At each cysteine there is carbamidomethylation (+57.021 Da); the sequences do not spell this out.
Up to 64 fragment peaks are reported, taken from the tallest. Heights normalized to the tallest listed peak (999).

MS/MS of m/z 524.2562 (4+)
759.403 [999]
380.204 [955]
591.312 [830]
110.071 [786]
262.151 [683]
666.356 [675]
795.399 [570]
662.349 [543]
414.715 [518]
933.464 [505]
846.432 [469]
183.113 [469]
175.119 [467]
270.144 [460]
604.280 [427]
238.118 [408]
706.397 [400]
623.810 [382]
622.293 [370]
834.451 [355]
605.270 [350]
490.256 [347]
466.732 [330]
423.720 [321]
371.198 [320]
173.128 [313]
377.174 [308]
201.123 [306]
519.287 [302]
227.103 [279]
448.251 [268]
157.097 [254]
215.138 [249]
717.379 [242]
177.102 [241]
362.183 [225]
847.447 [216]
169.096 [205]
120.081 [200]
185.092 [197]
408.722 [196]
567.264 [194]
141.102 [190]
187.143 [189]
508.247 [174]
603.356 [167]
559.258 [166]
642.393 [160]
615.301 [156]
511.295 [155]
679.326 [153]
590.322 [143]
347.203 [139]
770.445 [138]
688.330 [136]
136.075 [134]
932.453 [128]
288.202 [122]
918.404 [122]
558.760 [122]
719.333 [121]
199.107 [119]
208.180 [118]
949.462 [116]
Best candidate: ELHQNPELSNHEFATTAR
Est. probability: 99%
Alternatives: none close
PTMs: none; Molecular formula: C89H136N28O31; Share of listed intensity explained: 34%; Observed mass: 2092.996 Da; Order not shown by the fragments: E1-Q4, S9-N10, T16-A17
Fragment ions: 110.071 immonium H, 120.081 immonium F, 175.119 y1, 215.138 a2, 347.203 y3, 362.183 b3-H2O, 448.251 y4, 466.732 y8++, 508.247 b4, 519.287 y5, 558.760 y10-NH3++, 559.258 y10-NH3++ iso1, 567.264 y10++, 604.280 b5-H2O, 605.270 b5-NH3, 615.301 y11-NH3++, 622.293 b5, 623.810 y11++, 666.356 y6, 679.326 y12-H2O++, 688.330 y12++, 795.399 y7, 932.453 y8

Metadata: The proteins were cleaved with trypsin. Tandem mass spectra were obtained on Q Exactive by means of HCD fragmentation.